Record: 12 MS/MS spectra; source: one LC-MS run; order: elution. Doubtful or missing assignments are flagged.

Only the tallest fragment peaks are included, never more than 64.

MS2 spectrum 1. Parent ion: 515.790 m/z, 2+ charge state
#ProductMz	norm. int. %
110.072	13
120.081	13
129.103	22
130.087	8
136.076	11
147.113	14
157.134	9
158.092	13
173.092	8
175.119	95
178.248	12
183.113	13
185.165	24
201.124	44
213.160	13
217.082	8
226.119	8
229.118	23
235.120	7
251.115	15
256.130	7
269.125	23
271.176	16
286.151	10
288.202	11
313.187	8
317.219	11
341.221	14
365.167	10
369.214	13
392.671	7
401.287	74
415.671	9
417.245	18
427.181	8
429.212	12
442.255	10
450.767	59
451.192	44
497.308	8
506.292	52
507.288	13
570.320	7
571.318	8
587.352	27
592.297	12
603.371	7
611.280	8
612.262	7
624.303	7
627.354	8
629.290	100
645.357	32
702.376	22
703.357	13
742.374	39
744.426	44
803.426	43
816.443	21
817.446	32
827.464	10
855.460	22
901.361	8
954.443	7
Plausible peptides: {"ERVEDILR isolated at M+1": "99%"}
Elemental formula: C43H76N14O15
Matched intensity: 49%
Bonds covered: 6 of 7
Protein match: 2-hydroxyglutaryl-CoA dehydratase, D-component (Moth_1418, Q2RIK8)
Taxon: Moorella thermoacetica
Measured neutral mass: 1029.565 Da (M+1 peak)
Peak identities:
y(1)	175.119
y(2)	288.202
y(3)	401.287
y(5)	645.357
y(6)	744.426
y(7)^2	450.767
b(2)	286.151
b(5)	629.290
b(6)	742.374
b(7)	855.460
y(1)-17	158.092
y(2)-17	271.176
y(7)-17^2	442.255
b(2)-17	269.125
b(5)-18	611.280
b(5)-17	612.262
a(7)	827.464
internal-VE-28	201.124
internal-VE	229.118

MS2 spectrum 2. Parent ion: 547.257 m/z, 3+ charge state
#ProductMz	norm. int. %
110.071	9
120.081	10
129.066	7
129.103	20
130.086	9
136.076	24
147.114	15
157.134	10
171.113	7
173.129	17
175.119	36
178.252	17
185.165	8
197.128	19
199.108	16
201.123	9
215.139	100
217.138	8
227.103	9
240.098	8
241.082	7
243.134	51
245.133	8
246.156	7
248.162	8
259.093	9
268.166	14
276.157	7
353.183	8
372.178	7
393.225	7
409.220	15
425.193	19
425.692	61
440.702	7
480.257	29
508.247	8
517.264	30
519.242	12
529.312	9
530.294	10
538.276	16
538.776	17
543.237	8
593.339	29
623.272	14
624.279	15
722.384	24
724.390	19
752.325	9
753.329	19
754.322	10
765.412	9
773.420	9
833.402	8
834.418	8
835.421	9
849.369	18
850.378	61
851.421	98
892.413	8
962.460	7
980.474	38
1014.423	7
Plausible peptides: {"LEQALADGHWDQEK": "65%", "something unlisted": "35%"}
Measured neutral mass: 1638.749 Da
Peak identities:
y(1)	147.114
y(2)	276.157
y(4)	519.242
y(8)	1014.423
y(9)^2	543.237
b(2)	243.134
y(1)-18	129.103
y(1)-17	130.086
b(3)-18	353.183
a(2)	215.139
Imm-H	110.071

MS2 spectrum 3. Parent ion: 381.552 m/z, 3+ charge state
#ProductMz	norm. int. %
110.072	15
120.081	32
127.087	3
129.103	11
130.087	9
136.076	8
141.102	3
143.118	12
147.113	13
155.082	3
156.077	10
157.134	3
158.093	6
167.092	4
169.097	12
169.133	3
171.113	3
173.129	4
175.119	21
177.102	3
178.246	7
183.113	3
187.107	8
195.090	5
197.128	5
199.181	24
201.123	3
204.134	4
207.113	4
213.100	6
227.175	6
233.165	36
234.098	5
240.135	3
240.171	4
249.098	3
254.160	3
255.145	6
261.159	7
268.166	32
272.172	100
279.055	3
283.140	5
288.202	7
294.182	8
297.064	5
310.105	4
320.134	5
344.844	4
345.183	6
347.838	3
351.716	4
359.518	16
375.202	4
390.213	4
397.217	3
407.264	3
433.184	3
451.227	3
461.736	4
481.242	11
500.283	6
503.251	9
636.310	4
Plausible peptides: {"GLGHGDVVLFK isolated at M+1": "45%", "something unlisted": "55%"}
Measured neutral mass: 1141.634 Da (M+1 peak)
Peak identities:
y(1)	147.113
y(2)	294.182
y(3)	407.264
y(3)^2	204.134
b(2)	171.113
b(7)	636.310
y(1)-18	129.103
y(1)-17	130.087
y(6)-18^2	351.716
a(2)	143.118
Imm-H	110.072
Imm-F	120.081

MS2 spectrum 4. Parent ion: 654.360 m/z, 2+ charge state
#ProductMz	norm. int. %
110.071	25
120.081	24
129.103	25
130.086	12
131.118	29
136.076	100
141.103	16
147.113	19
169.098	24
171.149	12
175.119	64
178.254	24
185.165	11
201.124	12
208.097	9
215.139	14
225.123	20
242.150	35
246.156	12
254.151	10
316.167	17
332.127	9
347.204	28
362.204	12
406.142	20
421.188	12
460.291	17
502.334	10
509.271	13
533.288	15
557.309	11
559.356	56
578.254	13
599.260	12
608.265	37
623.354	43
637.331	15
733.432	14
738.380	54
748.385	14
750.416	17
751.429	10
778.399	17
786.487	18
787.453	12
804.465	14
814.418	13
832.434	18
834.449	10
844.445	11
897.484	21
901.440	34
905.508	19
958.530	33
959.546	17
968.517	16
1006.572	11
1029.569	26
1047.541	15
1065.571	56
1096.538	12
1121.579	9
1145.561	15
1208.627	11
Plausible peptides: {"IQPAFLQFSAGK isolated at M+1": "90%"}
Elemental formula: C62H95N15O16
Matched intensity: 24%
Bonds covered: 8 of 11
Measured neutral mass: 1306.705 Da (M+1 peak)
Peak identities:
y(1)	147.113
y(4)	362.204
y(5)	509.271
y(6)	637.331
y(7)	750.416
y(8)	897.484
y(9)	968.517
y(10)	1065.571
y(10)^2	533.288
b(2)	242.150
b(5)	557.309
y(1)-18	129.103
y(1)-17	130.086
b(2)-17	225.123
internal-PAF	316.167
Imm-F	120.081

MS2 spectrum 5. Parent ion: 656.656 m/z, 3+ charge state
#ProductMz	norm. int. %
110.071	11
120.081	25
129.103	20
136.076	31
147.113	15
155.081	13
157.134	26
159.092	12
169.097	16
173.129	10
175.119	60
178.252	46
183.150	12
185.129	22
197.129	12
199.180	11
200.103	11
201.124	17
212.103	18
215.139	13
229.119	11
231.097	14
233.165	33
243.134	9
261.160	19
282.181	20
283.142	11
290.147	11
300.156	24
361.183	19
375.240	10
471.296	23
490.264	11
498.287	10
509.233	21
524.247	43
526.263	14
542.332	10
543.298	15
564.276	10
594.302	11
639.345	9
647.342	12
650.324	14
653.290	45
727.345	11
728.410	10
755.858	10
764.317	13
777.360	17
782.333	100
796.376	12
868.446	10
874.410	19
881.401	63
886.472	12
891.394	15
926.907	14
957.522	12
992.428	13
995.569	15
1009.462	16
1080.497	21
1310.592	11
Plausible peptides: {"IFNPALTEAQVEEYADR isolated at M+2": "99%"}
Elemental formula: C87H132N22O30
Matched intensity: 63%
Bonds covered: 12 of 16
Measured neutral mass: 1966.946 Da (M+2 peak)
Peak identities:
y(1)	175.119
y(2)	290.147
y(3)	361.183
y(4)	524.247
y(5)	653.290
y(6)	782.333
y(7)	881.401
y(8)	1009.462
y(9)	1080.497
y(11)	1310.592
b(2)	261.160
b(5)	543.298
b(8)	886.472
y(6)-18	764.317
y(8)-17	992.428
b(5)-17	526.263
b(6)-17	639.345
a(2)	233.165
internal-AL-28	157.134
internal-PA	169.097
internal-AL	185.129
internal-LT-18	197.129
internal-AQ	200.103
internal-VE-28	201.124
internal-NP	212.103
internal-LT	215.139
internal-VE	229.119
internal-TE	231.097
internal-PAL	282.181
internal-NPA	283.142
Imm-F	120.081
Imm-Y	136.076

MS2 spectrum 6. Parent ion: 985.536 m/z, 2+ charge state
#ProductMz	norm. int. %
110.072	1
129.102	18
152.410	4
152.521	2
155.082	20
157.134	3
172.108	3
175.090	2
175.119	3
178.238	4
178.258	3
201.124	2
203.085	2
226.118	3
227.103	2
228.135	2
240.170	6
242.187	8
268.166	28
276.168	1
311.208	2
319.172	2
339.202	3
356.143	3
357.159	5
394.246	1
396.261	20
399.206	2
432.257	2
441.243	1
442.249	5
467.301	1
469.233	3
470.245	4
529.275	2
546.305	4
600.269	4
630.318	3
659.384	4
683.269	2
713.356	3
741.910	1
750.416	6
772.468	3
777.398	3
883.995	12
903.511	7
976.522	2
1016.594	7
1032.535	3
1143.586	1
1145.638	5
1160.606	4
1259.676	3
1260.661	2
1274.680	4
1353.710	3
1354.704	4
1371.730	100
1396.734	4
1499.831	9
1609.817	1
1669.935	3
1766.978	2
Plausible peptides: {"MAPGLKPEEIMIINLSGR isolated at M+1": "99%"}
Elemental formula: C86H149N23O25S2
Matched intensity: 79%
Bonds covered: 15 of 17
Measured neutral mass: 1969.057 Da (M+1 peak)
Peak identities:
y(1)	175.119
y(3)	319.172
y(4)	432.257
y(5)	546.305
y(6)	659.384
y(7)	772.468
y(8)	903.511
y(9)	1016.594
y(10)	1145.638
y(11)	1274.680
y(12)	1371.730
y(13)	1499.831
y(13)^2	750.416
y(15)	1669.935
y(16)	1766.978
y(16)^2	883.995
b(2)	203.085
b(4)	357.159
b(5)	470.245
y(5)-17	529.275
y(12)-18	1353.710
y(12)-17	1354.704
y(13)-17^2	741.910
a(2)	175.090
a(5)	442.249
prec-17^2	976.522
internal-PG	155.082
internal-LS	201.124
internal-APG	226.118
internal-PE	227.103
internal-IN	228.135
internal-LK	242.187
internal-PGL	268.166
internal-APGL	339.202
internal-PEE	356.143
internal-PGLK	396.261
internal-PEEI	469.233
internal-PEEIM	600.269
internal-PEEIMI	713.356

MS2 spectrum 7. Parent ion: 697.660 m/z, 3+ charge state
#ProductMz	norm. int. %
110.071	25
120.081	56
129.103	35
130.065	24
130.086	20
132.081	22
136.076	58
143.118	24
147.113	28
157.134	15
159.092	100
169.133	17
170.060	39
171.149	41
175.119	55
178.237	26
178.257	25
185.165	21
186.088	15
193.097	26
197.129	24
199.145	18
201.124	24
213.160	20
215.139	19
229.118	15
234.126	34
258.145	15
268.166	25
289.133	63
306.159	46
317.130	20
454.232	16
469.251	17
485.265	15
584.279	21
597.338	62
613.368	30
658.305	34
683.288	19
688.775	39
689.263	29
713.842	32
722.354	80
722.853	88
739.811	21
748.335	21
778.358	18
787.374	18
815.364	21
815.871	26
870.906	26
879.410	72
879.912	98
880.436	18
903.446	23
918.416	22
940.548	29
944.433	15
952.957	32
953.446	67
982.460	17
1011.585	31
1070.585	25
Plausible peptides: {"WFGQEPPAFLPGEPPQQK plus a calcium ion in place of two protons (+37.947 Da), site not determined": "40%", "something unlisted": "60%"}
Measured neutral mass: 2089.958 Da
Peak identities:
y(1)	147.113
y(5)	597.338
y(8)	918.416
y(13)^2	722.354
y(16)^2	879.410
y(17)^2	952.957
y(1)-18	129.103
y(1)-17	130.086
y(2)-17	258.145
y(13)-17^2	713.842
y(14)-17^2	778.358
y(16)-17^2	870.906
y(17)-17^2	944.433
a(2)	306.159
internal-LPG	268.166
Imm-F	120.081
Imm-W	159.092
y(13)^2+i	722.853
y(16)^2+i	879.912

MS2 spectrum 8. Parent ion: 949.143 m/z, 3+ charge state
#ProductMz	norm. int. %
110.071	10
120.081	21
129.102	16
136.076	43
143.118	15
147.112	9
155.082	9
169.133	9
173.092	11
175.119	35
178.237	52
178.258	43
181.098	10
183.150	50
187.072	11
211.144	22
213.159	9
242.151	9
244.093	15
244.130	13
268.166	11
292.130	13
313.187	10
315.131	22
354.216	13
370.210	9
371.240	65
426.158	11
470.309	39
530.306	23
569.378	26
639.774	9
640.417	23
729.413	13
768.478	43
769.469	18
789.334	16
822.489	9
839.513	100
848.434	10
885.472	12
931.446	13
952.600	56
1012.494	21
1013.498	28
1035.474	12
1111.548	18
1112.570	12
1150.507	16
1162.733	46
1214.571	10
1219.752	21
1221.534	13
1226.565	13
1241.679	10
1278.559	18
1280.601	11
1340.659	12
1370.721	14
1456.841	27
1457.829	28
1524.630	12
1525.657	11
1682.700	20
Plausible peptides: {"FSGC(cam)TVHFVDAGMDTGPIIAQAVVPVR isolated at M+1": "99%"}
Elemental formula: C126H198N34O37S2
Matched intensity: 58%
Bonds covered: 17 of 26
Measured neutral mass: 2844.407 Da (M+1 peak)
Peak identities:
y(1)	175.119
y(3)	371.240
y(4)	470.309
y(5)	569.378
y(6)	640.417
y(7)	768.478
y(8)	839.513
y(9)	952.600
y(11)	1162.733
y(12)	1219.752
b(3)	292.130
b(7)	789.334
b(9)	1035.474
b(10)	1150.507
b(11)	1221.534
b(12)	1278.559
b(12)^2	639.774
b(14)	1524.630
b(16)	1682.700
y(3)-17	354.216
y(8)-17	822.489
y(26)-17^2	1340.659
internal-GP	155.082
internal-PI-28	183.150
internal-DA	187.072
internal-PI	211.144
internal-DAG	244.093
internal-GPI	268.166
internal-IAQ	313.187
internal-AQAV	370.210
Imm-H	110.071
Imm-F	120.081

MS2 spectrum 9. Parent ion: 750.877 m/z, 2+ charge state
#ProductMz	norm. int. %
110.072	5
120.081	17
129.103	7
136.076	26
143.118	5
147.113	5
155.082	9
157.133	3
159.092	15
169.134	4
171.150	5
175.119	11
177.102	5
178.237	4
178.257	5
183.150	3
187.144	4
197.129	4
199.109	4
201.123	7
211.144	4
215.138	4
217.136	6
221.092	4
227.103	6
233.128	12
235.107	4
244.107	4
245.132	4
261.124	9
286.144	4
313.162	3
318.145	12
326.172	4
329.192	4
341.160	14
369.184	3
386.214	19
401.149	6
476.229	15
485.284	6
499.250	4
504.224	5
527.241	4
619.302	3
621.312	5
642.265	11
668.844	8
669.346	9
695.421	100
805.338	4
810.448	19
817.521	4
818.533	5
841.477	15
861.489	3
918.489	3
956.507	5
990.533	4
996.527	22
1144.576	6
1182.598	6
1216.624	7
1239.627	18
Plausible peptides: {"YPGWWDPLVGPGR isolated at M+1": "99%"}
Elemental formula: C73H98N18O17
Matched intensity: 67%
Bonds covered: 10 of 12
Measured neutral mass: 1499.739 Da (M+1 peak)
Peak identities:
y(1)	175.119
y(3)	329.192
y(4)	386.214
y(5)	485.284
y(7)	695.421
y(8)	810.448
y(9)	996.527
y(10)	1182.598
y(11)	1239.627
y(12)^2	668.844
b(2)	261.124
b(3)	318.145
b(4)	504.224
b(6)	805.338
y(4)-17	369.184
a(2)	233.128
a(4)	476.229
internal-PG	155.082
internal-PL-28	183.150
internal-PL	211.144
internal-GW	244.107
internal-DPL	326.172
internal-PGW	341.160
internal-PGWW	527.241
internal-PGWWD	642.265
Imm-Y	136.076
Imm-W	159.092
y(12)^2+i	669.346

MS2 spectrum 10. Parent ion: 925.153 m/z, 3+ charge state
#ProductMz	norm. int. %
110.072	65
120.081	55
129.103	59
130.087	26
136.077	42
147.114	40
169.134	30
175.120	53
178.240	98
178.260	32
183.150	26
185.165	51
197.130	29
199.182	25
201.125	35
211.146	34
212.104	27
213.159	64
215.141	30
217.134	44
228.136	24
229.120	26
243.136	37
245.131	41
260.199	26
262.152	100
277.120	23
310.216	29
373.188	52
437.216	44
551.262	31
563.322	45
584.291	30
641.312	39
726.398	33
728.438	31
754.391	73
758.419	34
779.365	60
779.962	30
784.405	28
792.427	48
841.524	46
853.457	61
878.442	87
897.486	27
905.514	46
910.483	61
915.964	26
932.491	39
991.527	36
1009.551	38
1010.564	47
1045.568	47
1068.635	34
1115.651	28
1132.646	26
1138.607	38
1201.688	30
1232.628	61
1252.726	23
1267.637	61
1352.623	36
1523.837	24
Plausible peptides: {"ALHDFGLVGVEEPFQNLLTQGM(ox)VLK isolated at M+2": "90%", "ALHDFGLVGVEEPFQ(deam)NLLTQGM(ox)VLK isolated at M+1": "10%"}
Elemental formula: C126H199N31O37S
Matched intensity: 40%
Bonds covered: 15 of 24
Measured neutral mass: 2772.437 Da (M+2 peak)
Peak identities (first sequence):
y(1)	147.114
y(2)	260.199
y(5)	563.322
y(7)	792.427
y(8)	905.514
y(10)	1132.646
b(4)	437.216
b(5)	584.291
b(6)	641.312
b(7)	754.391
b(8)	853.457
b(9)	910.483
b(10)	1009.551
b(11)	1138.607
b(12)	1267.637
y(1)-18	129.103
y(1)-17	130.087
y(7)-64	728.438
y(8)-64	841.524
b(10)-18	991.527
a(7)	726.398
internal-PFQ	373.188
Imm-H	110.072
Imm-F	120.081

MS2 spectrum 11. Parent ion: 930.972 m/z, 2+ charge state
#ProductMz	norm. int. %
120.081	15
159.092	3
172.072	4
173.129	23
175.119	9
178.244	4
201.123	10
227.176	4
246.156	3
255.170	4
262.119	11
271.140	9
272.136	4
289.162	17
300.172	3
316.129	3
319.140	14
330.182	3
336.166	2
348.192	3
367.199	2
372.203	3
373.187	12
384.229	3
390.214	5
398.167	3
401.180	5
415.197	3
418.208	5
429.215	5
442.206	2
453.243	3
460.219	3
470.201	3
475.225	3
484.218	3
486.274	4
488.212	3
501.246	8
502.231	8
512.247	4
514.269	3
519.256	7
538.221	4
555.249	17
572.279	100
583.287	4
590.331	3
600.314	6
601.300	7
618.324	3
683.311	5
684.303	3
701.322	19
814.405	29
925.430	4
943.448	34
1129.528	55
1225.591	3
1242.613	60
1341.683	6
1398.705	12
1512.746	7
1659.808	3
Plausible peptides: {"SIFNGVLWELEPGENR isolated at M+1": "99%"}
Elemental formula: C84H126N22O26
Matched intensity: 87%
Bonds covered: 14 of 15
Measured neutral mass: 1859.929 Da (M+1 peak)
Peak identities:
y(1)	175.119
y(2)	289.162
y(3)	418.208
y(4)	475.225
y(5)	572.279
y(6)	701.322
y(7)	814.405
y(8)	943.448
y(9)	1129.528
y(10)	1242.613
y(11)	1341.683
y(12)	1398.705
y(13)	1512.746
y(14)	1659.808
b(2)	201.123
b(3)	348.192
b(5)	519.256
b(6)	618.324
y(2)-17	272.136
y(3)-17	401.180
y(5)-17	555.249
y(6)-18	683.311
y(8)-18	925.430
y(10)-17	1225.591
b(3)-18	330.182
b(5)-18	501.246
b(5)-17	502.231
b(6)-18	600.314
b(6)-17	601.300
a(2)	173.129
a(6)	590.331
internal-NG	172.072
internal-FN	262.119
internal-NGV	271.140
internal-LW	300.172
internal-WE	316.129
internal-FNG	319.140
internal-PGEN	398.167
internal-LWE	429.215
Imm-F	120.081
Imm-W	159.092

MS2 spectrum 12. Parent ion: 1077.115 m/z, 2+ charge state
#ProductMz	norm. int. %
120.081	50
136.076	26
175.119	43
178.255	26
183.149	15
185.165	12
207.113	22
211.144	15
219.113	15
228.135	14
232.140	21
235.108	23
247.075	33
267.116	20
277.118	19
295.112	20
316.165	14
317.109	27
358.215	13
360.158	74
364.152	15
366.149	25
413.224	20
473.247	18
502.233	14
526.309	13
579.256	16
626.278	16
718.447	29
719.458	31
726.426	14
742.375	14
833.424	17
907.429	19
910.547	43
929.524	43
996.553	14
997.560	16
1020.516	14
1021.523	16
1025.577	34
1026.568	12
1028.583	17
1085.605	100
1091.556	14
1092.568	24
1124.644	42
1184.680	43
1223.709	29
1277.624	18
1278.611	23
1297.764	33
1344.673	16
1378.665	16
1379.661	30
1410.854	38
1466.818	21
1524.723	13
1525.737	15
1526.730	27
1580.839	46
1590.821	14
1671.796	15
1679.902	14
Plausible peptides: {"SNDVLNVLLVGVGGQGTILAGR isolated at M+1": "90%"}
Elemental formula: C93H162N28O30
Matched intensity: 30%
Bonds covered: 9 of 21
Measured neutral mass: 2152.215 Da (M+1 peak)
Peak identities:
y(1)	175.119
y(2)	232.140
y(10)	929.524
y(11)	1028.583
y(12)	1085.605
y(13)	1184.680
y(14)	1297.764
y(15)	1410.854
b(3)	317.109
b(7)	742.375
b(11)	1124.644
b(12)	1223.709
b(6)-17	626.278

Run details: Material from Moorella thermoacetica ATCC 39073 was analysed. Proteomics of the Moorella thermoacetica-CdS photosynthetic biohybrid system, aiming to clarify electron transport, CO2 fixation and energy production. Conditions of this sample: strain: ATCC 39073. The digest was prepared with trypsin. Data were collected with HCD fragmentation on Orbitrap Fusion Lumos.